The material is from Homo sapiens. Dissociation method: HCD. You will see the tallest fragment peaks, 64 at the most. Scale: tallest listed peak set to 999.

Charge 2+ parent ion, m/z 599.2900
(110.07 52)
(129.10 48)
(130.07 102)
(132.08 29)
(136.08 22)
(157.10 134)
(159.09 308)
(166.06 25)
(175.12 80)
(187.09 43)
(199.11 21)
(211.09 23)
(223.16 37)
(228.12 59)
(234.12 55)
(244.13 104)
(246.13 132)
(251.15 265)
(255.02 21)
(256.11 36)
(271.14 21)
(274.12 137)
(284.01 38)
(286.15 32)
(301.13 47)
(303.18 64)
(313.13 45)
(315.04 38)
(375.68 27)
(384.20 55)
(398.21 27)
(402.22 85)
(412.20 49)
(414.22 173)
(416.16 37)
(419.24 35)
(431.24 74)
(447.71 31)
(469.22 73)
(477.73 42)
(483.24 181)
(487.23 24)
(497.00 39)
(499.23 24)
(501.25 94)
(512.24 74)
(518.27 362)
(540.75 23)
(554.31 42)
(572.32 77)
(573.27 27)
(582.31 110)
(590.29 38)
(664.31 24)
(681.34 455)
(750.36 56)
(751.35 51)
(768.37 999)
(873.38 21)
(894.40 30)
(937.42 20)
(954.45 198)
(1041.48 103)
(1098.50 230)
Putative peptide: VGSWSYSQQR (99%)
Elemental formula: C52H76N16O17
Calculated monoisotopic mass: 1196.5574 Da
Precursor mass error: +6.7 ppm
Ions assigned: {"y6+": 768.37, "y5+": 681.34, "y4+": 518.27, "Imm-W": 159.09, "y9+": 1098.50, "y7+": 954.45, "y3-NH3+": 414.22, "int(SW)": 274.12, "b2+": 157.10, "int(SW-CO)": 246.13, "b3+": 244.13, "y8+": 1041.48, "y4-NH3+": 501.25, "y1+": 175.12, "y3+": 431.24, "y8-H2O++": 512.24, "y2+": 303.18, "y6-H2O+": 750.36, "y6-NH3+": 751.35, "b4-H2O+": 412.20, "a2+": 129.10, "y7++": 477.73, "precursor-H2O++": 590.29, "int(SW-H2O)": 256.11, "y2-NH3+": 286.15, "y6-H2O++": 375.68, "y5-NH3+": 664.31, "b5-H2O+": 499.23, "y9-H2O++": 540.75, "Imm-Y": 136.08, "y7-NH3+": 937.42}